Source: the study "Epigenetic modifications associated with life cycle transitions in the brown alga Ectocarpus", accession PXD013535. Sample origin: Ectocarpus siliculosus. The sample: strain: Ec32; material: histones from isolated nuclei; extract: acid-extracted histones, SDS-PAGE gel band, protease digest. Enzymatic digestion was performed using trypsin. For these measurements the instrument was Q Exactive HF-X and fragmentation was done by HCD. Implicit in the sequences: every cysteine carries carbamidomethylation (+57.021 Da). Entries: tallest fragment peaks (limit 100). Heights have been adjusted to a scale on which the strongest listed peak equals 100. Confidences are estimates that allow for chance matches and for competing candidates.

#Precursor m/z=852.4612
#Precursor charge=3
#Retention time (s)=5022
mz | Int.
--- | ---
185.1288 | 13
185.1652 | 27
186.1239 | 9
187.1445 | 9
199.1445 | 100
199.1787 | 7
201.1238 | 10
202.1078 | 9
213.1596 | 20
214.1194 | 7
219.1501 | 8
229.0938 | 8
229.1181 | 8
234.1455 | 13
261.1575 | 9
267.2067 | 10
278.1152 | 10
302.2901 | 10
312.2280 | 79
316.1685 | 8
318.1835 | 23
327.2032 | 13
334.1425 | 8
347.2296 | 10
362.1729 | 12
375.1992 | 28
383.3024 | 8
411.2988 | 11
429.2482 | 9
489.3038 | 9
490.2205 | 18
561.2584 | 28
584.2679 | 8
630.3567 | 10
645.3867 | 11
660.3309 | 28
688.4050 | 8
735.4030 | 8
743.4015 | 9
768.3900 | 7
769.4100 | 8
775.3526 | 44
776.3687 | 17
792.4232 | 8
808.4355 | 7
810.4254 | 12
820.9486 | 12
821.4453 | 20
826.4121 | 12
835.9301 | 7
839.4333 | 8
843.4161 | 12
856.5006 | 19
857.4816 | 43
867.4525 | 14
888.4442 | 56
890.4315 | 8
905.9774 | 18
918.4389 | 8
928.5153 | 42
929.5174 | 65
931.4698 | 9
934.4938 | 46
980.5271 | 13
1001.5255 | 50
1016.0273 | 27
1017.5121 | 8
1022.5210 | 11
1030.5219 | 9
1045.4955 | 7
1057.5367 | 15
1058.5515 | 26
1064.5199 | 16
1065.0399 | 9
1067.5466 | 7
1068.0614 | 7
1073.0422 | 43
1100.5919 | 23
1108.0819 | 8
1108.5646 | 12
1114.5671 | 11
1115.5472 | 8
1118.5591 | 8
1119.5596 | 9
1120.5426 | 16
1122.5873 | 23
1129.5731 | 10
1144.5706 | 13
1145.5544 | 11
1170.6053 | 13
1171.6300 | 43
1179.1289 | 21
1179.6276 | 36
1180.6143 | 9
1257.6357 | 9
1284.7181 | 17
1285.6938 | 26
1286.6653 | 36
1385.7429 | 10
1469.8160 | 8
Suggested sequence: VVLVNYGPDEGKLAVILDVADNNK
Match confidence: very high
Also possible: none close
Modified residues: none
Molecular formula: C114H187N29O37
Error: -1.0 ppm
Intensity explained: 53%
Species: Ectocarpus siliculosus
Measured neutral mass: 2554.362 Da
Peak labels:
| m/z | ion |
|---|---|
| 185.1288 | int. LA |
| 185.1652 | int. VL-CO |
| 186.1239 | int. GK |
| 199.1445 | b2 |
| 201.1238 | int. LD-CO |
| 213.1596 | int. VL |
| 214.1194 | int. VN |
| 229.0938 | int. NN |
| 229.1181 | int. LD |
| 261.1575 | y2 |
| 278.1152 | int. NY |
| 312.2280 | b3 |
| 327.2032 | int. LVN |
| 375.1992 | y3 |
| 383.3024 | a4 |
| 411.2988 | b4 |
| 490.2205 | y4 |
| 561.2584 | y5 |
| 660.3309 | y6 |
| 688.4050 | b6 |
| 769.4100 | b15-NH3++ |
| 775.3526 | y7 |
| 888.4442 | y8 |
| 905.9774 | y17++ |
| 934.4938 | y18++ |
| 1001.5255 | y9 |
| 1016.0273 | y19++ |
| 1064.5199 | y20-NH3++ |
| 1073.0422 | y20++ |
| 1100.5919 | y10 |
| 1122.5873 | y21++ |
| 1170.6053 | y22-NH3++ |
| 1171.6300 | y11 |
| 1179.1289 | y22++ |
| 1179.6276 | y22++ M+1 |
| 1284.7181 | y12 |
| 1469.8160 | y14 |